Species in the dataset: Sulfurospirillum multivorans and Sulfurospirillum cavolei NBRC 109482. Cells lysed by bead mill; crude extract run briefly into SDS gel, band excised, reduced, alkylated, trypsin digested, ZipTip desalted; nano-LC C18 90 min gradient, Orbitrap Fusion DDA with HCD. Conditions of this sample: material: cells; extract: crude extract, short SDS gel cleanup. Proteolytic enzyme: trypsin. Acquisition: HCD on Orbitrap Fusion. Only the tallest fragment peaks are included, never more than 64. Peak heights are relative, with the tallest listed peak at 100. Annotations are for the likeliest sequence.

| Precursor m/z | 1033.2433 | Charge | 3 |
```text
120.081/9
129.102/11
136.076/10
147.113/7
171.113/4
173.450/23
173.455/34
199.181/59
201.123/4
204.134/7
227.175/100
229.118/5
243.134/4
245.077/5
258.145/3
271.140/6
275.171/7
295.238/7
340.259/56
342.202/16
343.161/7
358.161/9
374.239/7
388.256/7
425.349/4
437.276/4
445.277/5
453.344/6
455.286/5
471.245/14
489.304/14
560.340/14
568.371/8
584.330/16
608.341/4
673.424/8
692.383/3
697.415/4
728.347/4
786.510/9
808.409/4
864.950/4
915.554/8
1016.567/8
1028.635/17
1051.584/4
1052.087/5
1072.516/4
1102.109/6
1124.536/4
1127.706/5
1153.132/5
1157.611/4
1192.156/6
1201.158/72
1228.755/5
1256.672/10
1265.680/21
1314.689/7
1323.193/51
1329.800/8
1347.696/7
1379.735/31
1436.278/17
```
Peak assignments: 227.175 b2, 1201.158 y22++, 199.181 a2, 340.259 b3, 1323.193 y24++, 1379.735 y25++, 1265.680 y23++, 1436.278 y26++, 1028.635 y9, 342.202 int(LLD), 489.304 y4, 560.340 y5, 471.245 int(LLDE), 129.102 y1-H2O, 1256.672 y23-H2O++, 786.510 y7, 358.161 int(LDE), 915.554 y8, 673.424 y6, 568.371 b5, 1329.800 y12, 275.171 y2, 388.256 y3, 1314.689 y24-NH3++, 147.113 y1, 1102.109 y20++, 1192.156 y22-H2O++, 453.344 b4, 1052.087 y19++ isotope, 245.077 int(DE), 455.286 int(LLLD), 1127.706 y10, 229.118 int(LD), 1228.755 y11, 697.415 b6, 425.349 a4, 201.123 int(TV), 1051.584 y19++, 243.134 int(LE), 258.145 y2-NH3
What it could be: {"LLLLDEPTTALDEESKTTVLELIATLQK": 0.99}
Calculated monoisotopic mass: 3096.7057 Da; Bond coverage: 19 of 27; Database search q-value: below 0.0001; From protein: PepT family ABC transporter, ATPase (SMUL_2304, A0AA86E386); Location: 140-167; Order not fixed by the main ion series: P7-T8, A10-K16